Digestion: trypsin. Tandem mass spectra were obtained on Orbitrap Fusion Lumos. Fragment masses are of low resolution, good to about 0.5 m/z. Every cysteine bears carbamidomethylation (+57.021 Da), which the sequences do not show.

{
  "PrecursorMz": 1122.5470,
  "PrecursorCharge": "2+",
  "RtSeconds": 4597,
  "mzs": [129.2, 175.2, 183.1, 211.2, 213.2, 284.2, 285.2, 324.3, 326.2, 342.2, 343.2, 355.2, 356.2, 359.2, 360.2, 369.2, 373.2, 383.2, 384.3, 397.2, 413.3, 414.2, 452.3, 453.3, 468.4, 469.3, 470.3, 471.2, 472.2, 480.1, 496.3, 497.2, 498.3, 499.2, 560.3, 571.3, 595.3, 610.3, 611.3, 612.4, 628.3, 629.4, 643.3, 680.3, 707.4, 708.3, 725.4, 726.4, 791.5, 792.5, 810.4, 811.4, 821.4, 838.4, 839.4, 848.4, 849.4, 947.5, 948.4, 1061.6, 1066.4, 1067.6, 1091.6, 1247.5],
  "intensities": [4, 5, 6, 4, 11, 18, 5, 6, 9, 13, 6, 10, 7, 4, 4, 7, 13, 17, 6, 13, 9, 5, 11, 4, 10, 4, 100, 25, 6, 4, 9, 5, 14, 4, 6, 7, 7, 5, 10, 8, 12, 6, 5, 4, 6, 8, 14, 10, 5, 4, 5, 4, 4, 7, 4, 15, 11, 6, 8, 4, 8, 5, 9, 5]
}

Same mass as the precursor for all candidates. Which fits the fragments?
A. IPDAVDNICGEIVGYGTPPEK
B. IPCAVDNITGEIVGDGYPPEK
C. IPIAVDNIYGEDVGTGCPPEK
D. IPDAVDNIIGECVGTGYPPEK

A
Ion types: b and y; matched: 16 for A, 4 for B, 5 for C and 13 for D.

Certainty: very strong
Matched peaks: 129.2 = y1-18; 183.1 = a2; 211.2 = b2; 326.2 = b3; 355.2 = y3-18; 369.2 = a4; 373.2 = y3; 397.2 = b4; 452.3 = y4-18; 468.4 = a5; 470.3 = y4; 471.2 = y4 isotope; 496.3 = b5; 571.3 = y5; 595.3 = y11(2+); 610.3 = y6-18; 611.3 = b6; 628.3 = y6; 629.4 = y6 isotope; 707.4 = b7-18; 708.3 = b7-17; 725.4 = b7; 791.5 = y7; 810.4 = a8; 821.4 = b8-17; 838.4 = b8; 839.4 = b8 isotope; 848.4 = y8; 947.5 = y9